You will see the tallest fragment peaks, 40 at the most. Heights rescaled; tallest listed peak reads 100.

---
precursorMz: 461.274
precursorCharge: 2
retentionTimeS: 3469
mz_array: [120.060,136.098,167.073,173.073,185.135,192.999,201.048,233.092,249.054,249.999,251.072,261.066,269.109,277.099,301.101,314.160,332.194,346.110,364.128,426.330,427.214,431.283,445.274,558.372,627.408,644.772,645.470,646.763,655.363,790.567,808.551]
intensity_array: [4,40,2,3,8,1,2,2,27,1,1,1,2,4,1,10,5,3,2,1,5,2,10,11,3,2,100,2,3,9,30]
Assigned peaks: 332.19 is y2 +FR(+10.01), 445.27 is y3 +L, 558.37 is y4 +L, 627.41 is y5-18
Likeliest peptide: LYSLLFR(+10.01) (0.90)
Modified residues: a heavy SILAC label on R7 | Intensity explained: 10% | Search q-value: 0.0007 | Source protein: Cytochrome b-c1 complex subunit 9 (UQCR10, Q9UDW1) | Residues: 10-16 | Protein's organism: Homo sapiens

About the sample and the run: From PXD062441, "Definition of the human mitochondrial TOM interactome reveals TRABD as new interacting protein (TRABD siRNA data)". Sample source (organism): Homo sapiens. SILAC-labelled HEK293 Flp-In T-REx cells, siRNA knockdown for 72 h, equal lysate amounts mixed, urea lysis, reduction/alkylation, tryptic in-solution digestion; Vanquish Neo UHPLC coupled to Orbitrap Ascend Tribrid. Experimental condition: strain: HEK293 Flp-In T-REx; material: whole cell lysate; medium: SILAC DMEM high glucose with 10% dialyzed FBS; time: 72 h after siRNA transfection; silac mix: TRABD siRNA versus non-targeting siRNA. Protein cleavage by trypsin. Acquisition details: instrument Orbitrap Ascend, fragmentation HCD.